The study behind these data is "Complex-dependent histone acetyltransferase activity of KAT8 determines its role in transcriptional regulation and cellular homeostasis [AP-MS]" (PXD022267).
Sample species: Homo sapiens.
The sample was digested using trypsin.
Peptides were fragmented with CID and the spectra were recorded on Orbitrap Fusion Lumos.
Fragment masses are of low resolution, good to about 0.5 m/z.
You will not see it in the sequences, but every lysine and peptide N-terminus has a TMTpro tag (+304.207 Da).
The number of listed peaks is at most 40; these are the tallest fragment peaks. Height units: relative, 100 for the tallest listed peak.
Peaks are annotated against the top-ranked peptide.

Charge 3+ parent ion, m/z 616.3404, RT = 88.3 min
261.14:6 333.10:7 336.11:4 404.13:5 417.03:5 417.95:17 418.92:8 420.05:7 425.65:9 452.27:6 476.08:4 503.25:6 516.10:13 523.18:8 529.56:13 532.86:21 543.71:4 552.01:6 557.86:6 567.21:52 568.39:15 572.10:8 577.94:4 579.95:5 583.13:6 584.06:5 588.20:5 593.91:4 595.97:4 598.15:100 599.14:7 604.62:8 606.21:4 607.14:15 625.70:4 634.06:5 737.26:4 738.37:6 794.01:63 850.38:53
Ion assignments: b9^2 794.01; b10^2 850.38; b4^2 532.86; b2^2 425.65; y2 261.14
Ranking:
#1 KITIADC[+47.9847]GQLE, 85%
#2 something else, 15%
Chemical formula: C66[13C]14H137N15[15N]4O27S; Precursor mass error: -0.5 ppm; Bond coverage: 4 of 10; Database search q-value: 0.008; From protein: Peptidyl-prolyl cis-trans isomerase A (PPIA, P62937); Residues: 155-165; Species: Homo sapiens; Residues whose order the peaks leave open: K1-I2, T3-I4, A5-Q9